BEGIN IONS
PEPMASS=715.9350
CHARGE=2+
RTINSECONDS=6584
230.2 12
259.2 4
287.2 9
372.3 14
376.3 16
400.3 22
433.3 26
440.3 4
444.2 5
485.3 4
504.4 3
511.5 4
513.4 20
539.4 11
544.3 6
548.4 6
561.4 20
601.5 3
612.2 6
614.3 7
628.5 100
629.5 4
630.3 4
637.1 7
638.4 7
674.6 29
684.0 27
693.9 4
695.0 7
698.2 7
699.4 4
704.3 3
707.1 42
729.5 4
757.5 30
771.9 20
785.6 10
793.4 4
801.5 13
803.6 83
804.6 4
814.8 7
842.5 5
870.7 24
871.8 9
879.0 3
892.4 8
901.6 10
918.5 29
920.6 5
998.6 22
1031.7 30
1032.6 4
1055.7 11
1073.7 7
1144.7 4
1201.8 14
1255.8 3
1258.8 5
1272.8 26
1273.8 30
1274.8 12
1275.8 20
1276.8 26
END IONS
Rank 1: [+229.1629]-GIIDELQGK[+229.1629] (0.99)
Bonds covered: 8 of 8; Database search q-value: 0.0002; Source protein: Folliculin (FLCN, Q8NFG4); Species: Homo sapiens
Explained peaks: 259.2 is a1 | 287.2 is b1 | 372.3 is a2 | 376.3 is y1 | 400.3 is b2 | 433.3 is y2 | 513.4 is b3 | 544.3 is y3-NH3 | 561.4 is y3 | 628.5 is b4 | 629.5 is b4 isotope | 674.6 is y4 | 707.1 is precursor-H2O++ | 729.5 is a5 | 757.5 is b5 | 785.6 is y5-H2O | 803.6 is y5 | 804.6 is y5 isotope | 842.5 is a6 | 870.7 is b6 | 871.8 is b6 isotope | 918.5 is y6 | 998.6 is b7 | 1031.7 is y7 | 1032.6 is y7 isotope | 1055.7 is b8 | 1144.7 is y8

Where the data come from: The sample was obtained from Homo sapiens. Recorded for this sample: run type: fraction series; strain: Jurkat; material: cells; health: T-cell acute lymphoblastic leukemia cell line; time: 4 hours; tmt channels: vehicle (DMSO) x3, ALV1 1 µM, ALV2 1 µM; fraction: 22. The protein sample was treated with trypsin for digestion. The fragmentation method was CID, and the measurements were made on Orbitrap Fusion Lumos. Fragment tolerance: 0.5 m/z.